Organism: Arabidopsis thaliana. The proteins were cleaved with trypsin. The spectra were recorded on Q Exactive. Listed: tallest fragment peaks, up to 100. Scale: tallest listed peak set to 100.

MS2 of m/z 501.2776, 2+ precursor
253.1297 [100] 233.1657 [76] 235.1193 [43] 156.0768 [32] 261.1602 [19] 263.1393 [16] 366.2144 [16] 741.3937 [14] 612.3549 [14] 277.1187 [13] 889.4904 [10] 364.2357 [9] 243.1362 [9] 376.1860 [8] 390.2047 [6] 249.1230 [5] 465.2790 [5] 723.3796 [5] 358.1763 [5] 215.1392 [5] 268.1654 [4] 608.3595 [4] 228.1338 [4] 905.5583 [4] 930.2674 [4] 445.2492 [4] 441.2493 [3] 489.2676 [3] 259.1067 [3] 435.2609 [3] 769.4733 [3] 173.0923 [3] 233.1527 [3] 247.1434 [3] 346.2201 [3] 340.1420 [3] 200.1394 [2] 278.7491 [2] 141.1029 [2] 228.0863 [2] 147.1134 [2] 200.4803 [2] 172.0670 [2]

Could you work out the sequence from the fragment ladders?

The precursor m/z of 501.2776 at charge 2+ translates to a neutral mass of 1000.541 Da.

y ions in order from the C-terminus, measured from water plus a proton (19.018):
y1 156.0768: +137.0590 = H
y2 253.1297: +97.0529 = P
y3 366.2144: +113.0847 = L/I
y4 465.2790: +99.0646 = V
y5 612.3549: +147.0759 = F
y6 741.3937: +129.0388 = E
Whole peptide (MH+) minus the last y ion: 260.15 = a gap that fits F + L/I (order open)

In the b series, reading runs from the N-terminus and begins at a proton (1.007):
b2 261.1602: +260.1529 = a gap that fits F + L/I (order open)
b3 390.2047: +129.0445 = E

So far the sequence reads {260.1529}EFVLPH, with masses in place of the unread parts. Any L could be I.

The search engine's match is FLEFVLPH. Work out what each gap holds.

260.1529: FL, 260.152 by calculation
Calculated mass 1000.538 Da; observed 1000.541 Da.

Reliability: secure
Fragment ions:
m/z 156.0768: y(1)
m/z 253.1297: y(2)
m/z 366.2144: y(3)
m/z 465.2790: y(4)
m/z 612.3549: y(5)
m/z 741.3937: y(6)
m/z 261.1602: b(2)
m/z 390.2047: b(3)
m/z 235.1193: y(2)-H2O
m/z 723.3796: y(6)-H2O
m/z 233.1657: a(2)
m/z 215.1392: int LE-CO
m/z 243.1362: int LE
m/z 247.1434: int FV
m/z 249.1230: int EF-CO
m/z 259.1067: int EF-H2O
m/z 277.1187: int EF
m/z 358.1763: int EFV-H2O
m/z 376.1860: int EFV
m/z 489.2676: int LEFV